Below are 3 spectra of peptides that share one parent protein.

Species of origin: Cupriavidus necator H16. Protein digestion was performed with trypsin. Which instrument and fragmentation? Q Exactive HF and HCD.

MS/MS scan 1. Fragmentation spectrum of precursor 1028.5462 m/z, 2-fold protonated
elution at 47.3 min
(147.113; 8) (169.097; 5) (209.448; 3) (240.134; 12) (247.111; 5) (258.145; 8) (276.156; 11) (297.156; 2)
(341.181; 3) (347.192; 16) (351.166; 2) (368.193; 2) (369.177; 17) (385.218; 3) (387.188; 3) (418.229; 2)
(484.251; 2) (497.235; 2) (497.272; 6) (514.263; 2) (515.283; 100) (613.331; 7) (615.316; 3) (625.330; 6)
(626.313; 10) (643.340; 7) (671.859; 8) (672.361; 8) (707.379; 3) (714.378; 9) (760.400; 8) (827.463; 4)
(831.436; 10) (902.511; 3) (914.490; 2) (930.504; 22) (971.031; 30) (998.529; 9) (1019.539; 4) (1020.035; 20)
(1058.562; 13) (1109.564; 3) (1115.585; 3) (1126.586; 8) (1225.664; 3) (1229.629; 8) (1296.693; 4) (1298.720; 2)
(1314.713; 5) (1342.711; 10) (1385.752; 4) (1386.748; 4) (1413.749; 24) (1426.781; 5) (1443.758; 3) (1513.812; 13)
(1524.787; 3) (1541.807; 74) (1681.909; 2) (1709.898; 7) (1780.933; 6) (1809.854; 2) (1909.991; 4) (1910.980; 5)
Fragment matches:
147.113 y1
169.097 int. PA
240.134 int. PAA
258.145 y2-H2O
276.156 y2
297.156 int. AQP
347.192 y3
368.193 b3-NH3
369.177 int. PAAE
385.218 b3
418.229 y4
497.235 b4-NH3
497.272 y5-H2O
514.263 b4
515.283 y5
613.331 b5
615.316 b11++
625.330 y6-H2O
626.313 y6-NH3
643.340 y6
671.859 b12++
672.361 b12++ iso1
707.379 b13++
714.378 y7
760.400 b6
827.463 y8
831.436 b7
902.511 a8
914.490 y17++
930.504 b8
971.031 y18++
998.529 y10
1019.539 prec-H2O++
1020.035 prec-NH3++
1058.562 b9
1109.564 y11-NH3
1115.585 b10
1126.586 y11
1225.664 y12
1229.629 b11
1296.693 y13
1314.713 a12
1342.711 b12
1385.752 a13
1386.748 a13 iso1
1413.749 b13
1443.758 y14
1513.812 a14
1524.787 b14-NH3
1541.807 b14
1681.909 a16
1709.898 b16
1780.933 b17
1909.991 b18
1910.980 b18 iso1
Sequence: DLREVFAVQGNLAQPAAEK, 0.99

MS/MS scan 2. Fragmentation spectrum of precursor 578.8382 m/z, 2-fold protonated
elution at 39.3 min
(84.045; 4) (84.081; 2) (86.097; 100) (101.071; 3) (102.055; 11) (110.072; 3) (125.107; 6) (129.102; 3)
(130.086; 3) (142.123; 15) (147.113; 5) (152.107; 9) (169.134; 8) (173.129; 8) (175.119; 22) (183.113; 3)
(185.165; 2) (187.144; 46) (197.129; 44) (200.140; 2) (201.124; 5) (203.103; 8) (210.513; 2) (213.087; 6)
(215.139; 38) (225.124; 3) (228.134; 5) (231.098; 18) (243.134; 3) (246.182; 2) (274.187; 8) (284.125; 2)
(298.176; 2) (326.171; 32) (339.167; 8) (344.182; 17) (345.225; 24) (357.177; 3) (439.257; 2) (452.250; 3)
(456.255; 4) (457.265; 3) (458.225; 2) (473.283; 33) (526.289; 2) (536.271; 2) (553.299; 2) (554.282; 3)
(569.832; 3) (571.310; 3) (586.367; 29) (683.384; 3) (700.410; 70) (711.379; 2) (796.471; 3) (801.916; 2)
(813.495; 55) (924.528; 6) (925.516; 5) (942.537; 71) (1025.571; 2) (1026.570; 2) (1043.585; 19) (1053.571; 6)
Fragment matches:
84.045 imm E-H2O
86.097 imm L/I
101.071 imm Q
102.055 imm E
175.119 y1
187.144 a2
197.129 b2-H2O
200.140 int. LN-CO
203.103 int. TE-CO
213.087 int. TE-H2O
215.139 b2
225.124 int. EL-H2O
228.134 int. LN
231.098 int. TE
243.134 int. EL
274.187 y2
326.171 b3-H2O
339.167 int. ELN-H2O
344.182 b3
345.225 y3
357.177 int. ELN
439.257 b4-H2O
456.255 y4-NH3
457.265 b4
458.225 int. TELN
473.283 y4
553.299 b5-H2O
554.282 b5-NH3
569.832 prec-H2O++
571.310 b5
586.367 y5
683.384 y6-NH3
700.410 y6
796.471 y7-NH3
813.495 y7
924.528 y8-H2O
925.516 y8-NH3
942.537 y8
1025.571 y9-H2O
1026.570 y9-H2O iso1
1043.585 y9
Sequence: LTELNLQAVR, 0.99

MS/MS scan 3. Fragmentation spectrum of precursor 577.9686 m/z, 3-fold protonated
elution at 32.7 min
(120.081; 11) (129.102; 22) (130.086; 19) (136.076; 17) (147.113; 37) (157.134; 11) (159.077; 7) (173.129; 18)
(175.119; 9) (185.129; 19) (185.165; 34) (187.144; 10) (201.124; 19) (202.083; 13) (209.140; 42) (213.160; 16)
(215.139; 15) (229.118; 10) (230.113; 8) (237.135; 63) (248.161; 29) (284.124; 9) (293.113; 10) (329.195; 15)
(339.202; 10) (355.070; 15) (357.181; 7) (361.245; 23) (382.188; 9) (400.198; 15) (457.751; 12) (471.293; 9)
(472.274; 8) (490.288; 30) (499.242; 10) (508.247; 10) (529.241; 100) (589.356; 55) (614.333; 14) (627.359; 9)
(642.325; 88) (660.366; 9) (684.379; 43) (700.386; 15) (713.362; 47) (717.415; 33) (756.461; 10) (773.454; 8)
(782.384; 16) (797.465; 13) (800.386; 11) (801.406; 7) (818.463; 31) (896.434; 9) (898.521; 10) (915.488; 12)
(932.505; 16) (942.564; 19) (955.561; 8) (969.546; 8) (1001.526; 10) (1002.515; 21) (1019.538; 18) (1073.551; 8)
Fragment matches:
129.102 y1-H2O
130.086 y1-NH3
136.076 imm Y
147.113 y1
157.134 int. IA-CO
159.077 int. AS
185.129 int. IA
187.144 int. LT-CO
201.124 int. VE-CO
202.083 int. SN
209.140 a2
215.139 int. LT
229.118 int. VE
230.113 int. TQ
237.135 b2
248.161 y2
293.113 int. YE
357.181 b6++
361.245 y3
382.188 b3-H2O
400.198 b3
457.751 y8-H2O++
472.274 y4-H2O
490.288 y4
499.242 b9-H2O++
508.247 b9++
529.241 b4
589.356 y5
614.333 a5
642.325 b5
700.386 y6-NH3
713.362 b6
717.415 y6
782.384 b7-H2O
818.463 y7
896.434 b8-H2O
932.505 y8
1001.526 y9-H2O
1002.515 y9-NH3
1019.538 y9
1073.551 y10-NH3
Sequence: HVYEIASNTQVELTK, 0.99

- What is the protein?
  Phasin (PHA-granule associated protein) (phaP3, Q0K9Q2).

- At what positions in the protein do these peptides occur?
  LTELNLQAVR (34-43), DLREVFAVQGNLAQPAAEK (61-79), HVYEIASNTQVELTK (86-100).

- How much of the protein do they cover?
  Together they cover 44 out of 185 residues (24%).